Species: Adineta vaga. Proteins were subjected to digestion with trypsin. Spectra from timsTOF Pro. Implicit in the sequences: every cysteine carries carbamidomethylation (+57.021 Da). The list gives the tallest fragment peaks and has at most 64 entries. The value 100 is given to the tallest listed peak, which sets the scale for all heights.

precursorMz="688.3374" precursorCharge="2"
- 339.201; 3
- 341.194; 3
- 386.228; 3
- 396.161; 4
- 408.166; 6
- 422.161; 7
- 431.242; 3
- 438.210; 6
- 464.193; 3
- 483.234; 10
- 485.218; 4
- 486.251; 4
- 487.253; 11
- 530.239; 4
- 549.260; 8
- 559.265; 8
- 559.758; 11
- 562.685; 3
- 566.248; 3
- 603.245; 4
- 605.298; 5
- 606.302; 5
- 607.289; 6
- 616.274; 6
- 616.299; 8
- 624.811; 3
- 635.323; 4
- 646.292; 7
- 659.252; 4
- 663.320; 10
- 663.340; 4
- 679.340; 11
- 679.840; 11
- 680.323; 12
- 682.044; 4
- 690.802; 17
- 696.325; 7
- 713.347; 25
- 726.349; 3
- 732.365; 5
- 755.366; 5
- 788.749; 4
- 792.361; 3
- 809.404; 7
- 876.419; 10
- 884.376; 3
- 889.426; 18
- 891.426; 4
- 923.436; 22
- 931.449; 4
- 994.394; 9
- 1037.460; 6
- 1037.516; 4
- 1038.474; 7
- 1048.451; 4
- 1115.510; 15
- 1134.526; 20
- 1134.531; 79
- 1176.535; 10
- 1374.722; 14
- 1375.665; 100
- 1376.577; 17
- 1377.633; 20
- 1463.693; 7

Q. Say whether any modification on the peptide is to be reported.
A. No modification to report.

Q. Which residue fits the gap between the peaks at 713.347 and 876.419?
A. Gap: 163.072 | Match: tyrosine (Y) | Residue mass: 163.063

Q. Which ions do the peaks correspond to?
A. 487.253 = y4 | 616.299 = y5 | 713.347 = y6 | 876.419 = y7 | 1176.535 = y9 | 663.320 = b5 | 889.426 = b7 | 1115.510 = b9 | 696.325 = y6-NH3 | 483.234 = b4-NH3 | 646.292 = b5-NH3 | 485.218 = b8-NH3(2+) | 549.260 = b9-H2O(2+) | 679.340 = p-H2O(2+) | 1375.665 = p | 464.193 = int. WNY | 679.840 = p-H2O(2+) iso1

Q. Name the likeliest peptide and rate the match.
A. KAWNYPEPENK [99%]

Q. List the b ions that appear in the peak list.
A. b5, b7 and b9.

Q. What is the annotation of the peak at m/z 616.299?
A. For m/z 616.299, the assignment is y5: the last 5 residues (EPENK), charge 1+.